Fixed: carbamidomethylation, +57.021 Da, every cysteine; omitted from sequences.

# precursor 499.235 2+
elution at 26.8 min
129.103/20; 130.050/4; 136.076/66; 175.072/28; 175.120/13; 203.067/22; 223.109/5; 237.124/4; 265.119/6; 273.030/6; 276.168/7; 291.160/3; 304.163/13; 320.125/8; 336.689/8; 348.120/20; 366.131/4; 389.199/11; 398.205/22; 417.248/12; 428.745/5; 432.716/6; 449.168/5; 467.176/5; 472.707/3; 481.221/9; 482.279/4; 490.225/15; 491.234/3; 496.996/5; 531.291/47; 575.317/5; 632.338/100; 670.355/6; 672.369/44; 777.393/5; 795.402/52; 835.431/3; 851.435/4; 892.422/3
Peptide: DSYTNLER (confidence 99%)
Modifications: none
Monoisotopic mass: 996.4512 Da
Explained intensity: 75%
Backbone bonds with an ion: 6 of 7
From protein: Abl interactor 2 (ABI2, Q9NYB9)
Protein's organism: Homo sapiens
Observed mass: 996.455 Da
Order taken from the database: D1-S2
Peak annotations: 175.120 [y1]; 304.163 [y2]; 417.248 [y3]; 531.291 [y4]; 632.338 [y5]; 795.402 [y6]; 398.205 [y6^2+]; 203.067 [b2]; 366.131 [b3]; 467.176 [b4]; 777.393 [y6-H2O]; 389.199 [y6-H2O^2+]; 432.716 [y7-H2O^2+]; 348.120 [b3-H2O]; 449.168 [b4-H2O]; 175.072 [a2]; 490.225 [p-H2O^2+]; 237.124 [int YT-CO]; 265.119 [int YT]; 136.076 [immonium Y]

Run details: Origin (species): Homo sapiens. Fragmentation = HCD.